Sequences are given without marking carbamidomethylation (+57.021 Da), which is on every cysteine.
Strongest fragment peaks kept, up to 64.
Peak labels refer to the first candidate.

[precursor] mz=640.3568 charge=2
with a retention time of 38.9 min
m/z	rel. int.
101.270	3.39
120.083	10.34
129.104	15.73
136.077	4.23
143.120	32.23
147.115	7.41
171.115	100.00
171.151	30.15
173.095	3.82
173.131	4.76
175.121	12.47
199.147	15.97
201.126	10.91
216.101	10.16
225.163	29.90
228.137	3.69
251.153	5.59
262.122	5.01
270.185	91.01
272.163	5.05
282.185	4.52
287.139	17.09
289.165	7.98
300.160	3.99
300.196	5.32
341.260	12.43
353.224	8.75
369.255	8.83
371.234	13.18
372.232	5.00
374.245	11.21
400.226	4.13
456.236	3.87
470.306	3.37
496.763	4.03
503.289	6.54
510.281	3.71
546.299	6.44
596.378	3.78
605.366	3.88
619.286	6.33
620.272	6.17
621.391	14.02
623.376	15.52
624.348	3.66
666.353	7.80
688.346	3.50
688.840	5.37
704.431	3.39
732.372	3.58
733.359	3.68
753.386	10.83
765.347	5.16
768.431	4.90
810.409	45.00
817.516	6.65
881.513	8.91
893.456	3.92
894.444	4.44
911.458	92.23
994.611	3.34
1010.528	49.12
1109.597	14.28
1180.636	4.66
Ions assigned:
* 147.115 = y1 +K
* 374.245 = y3 +NI
* 503.289 = y4 +E
* 666.353 = y5 +Y
* 753.386 = y6 +S
* 810.409 = y7 +G
* 911.458 = y8 +T
* 456.236 = y8++
* 1010.528 = y9 +V
* 1109.597 = y10 +V
* 1180.636 = y11 +A
* 171.115 = b2 +VA
* 270.185 = b3 +V
* 369.255 = b4 +V
* 470.306 = b5 +T
* 129.104 = y1-H2O
* 893.456 = y8-H2O
* 496.763 = y9-H2O++
* 546.299 = y10-H2O++
* 143.120 = a2
* 341.260 = a4
* 171.151 = int(VV-CO)
* 173.131 = int(VT-CO)
* 199.147 = int(VV)
* 201.126 = int(VT)
* 228.137 = int(NI)
* 282.185 = int(VVT-H2O)
* 300.196 = int(VVT)
* 371.234 = int(AVVT)
* 136.077 = Imm-Y
Sequences that fit:
1) VAVVTGSYENIK (prob. 0.99)
Modified residues: none
Chemical formula: C57H94N14O19
Theoretical neutral mass: 1278.6820 Da
Mass error: +13.3 ppm
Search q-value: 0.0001
Protein's organism: Carnobacterium divergens
Likely co-fragmented peptide: TNAILM(+15.99)PHVIR/2 at m/z 640.87, with y1 175.121, b2 216.101, b3 287.139, b4 400.226, y5 621.391, y6 768.431, y7 881.513

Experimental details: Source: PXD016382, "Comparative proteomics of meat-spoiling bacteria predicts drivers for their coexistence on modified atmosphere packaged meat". Sample details: material: bacterial cells; medium: meat simulation medium; time: exponential growth phase. Digestion: trypsin. The fragmentation method was HCD, and the measurements were made on Q Exactive HF-X.